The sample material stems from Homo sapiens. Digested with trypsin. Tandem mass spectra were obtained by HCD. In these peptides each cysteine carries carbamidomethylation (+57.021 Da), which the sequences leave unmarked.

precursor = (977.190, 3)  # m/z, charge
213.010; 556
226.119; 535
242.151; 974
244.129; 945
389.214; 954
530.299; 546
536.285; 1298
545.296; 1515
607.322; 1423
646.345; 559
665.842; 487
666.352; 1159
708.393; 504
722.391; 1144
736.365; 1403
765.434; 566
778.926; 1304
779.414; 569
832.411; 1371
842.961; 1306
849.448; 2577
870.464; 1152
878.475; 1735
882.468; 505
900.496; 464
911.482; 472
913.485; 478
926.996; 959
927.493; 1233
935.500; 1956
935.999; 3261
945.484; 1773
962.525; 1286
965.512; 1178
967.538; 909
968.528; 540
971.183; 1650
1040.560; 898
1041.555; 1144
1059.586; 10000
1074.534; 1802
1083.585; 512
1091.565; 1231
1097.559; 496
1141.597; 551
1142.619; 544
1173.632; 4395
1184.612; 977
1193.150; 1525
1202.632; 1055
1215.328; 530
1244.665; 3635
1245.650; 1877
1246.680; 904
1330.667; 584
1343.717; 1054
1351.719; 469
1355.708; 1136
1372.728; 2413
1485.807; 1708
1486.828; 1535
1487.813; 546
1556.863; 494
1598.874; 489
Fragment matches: y4 at 389.214 | y5 at 536.285 | y6 at 607.322 | y7 at 736.365 | y8 at 849.448 | y9 at 962.525 | y10 at 1059.586 | y10²⁺ at 530.299 | y11 at 1173.632 | y12 at 1244.665 | y13 at 1372.728 | y14 at 1485.807 | y15 at 1598.874 | b2 at 244.129 | b5 at 545.296 | b6 at 646.345 | b8 at 832.411 | b9 at 945.484 | b10 at 1074.534 | b11 at 1202.632 | b12 at 1330.667 | b12²⁺ at 665.842 | b13²⁺ at 722.391 | b14 at 1556.863 | b14²⁺ at 778.926 | b15²⁺ at 842.961 | b16²⁺ at 878.475 | b17²⁺ at 935.500 | b19²⁺ at 1040.560 | y10-H2O at 1041.555 | y13-NH3 at 1355.708 | b2-H2O at 226.119 | b9-H2O at 927.493 | b11-H2O at 1184.612 | b17-NH3²⁺ at 926.996 | parent-NH3³⁺ at 971.183 | int(QL) at 242.151 | b17²⁺ 13C at 935.999
Possible identities:
1. KDTSITGELEKQLLQANPILEAFGNAK at M+1	0.85
2. something else	0.15
Modifications: none
Calculated monoisotopic mass: 2927.5604 Da
Backbone bonds with an ion: 19 of 26
Source protein: Myosin-11 (MYH11, P35749)
Protein's organism: Homo sapiens
Measured neutral mass: 2928.548 Da (M+1 peak)
Order not shown by the fragments: K1-D2, T3-I5, G7-E8, G24-K27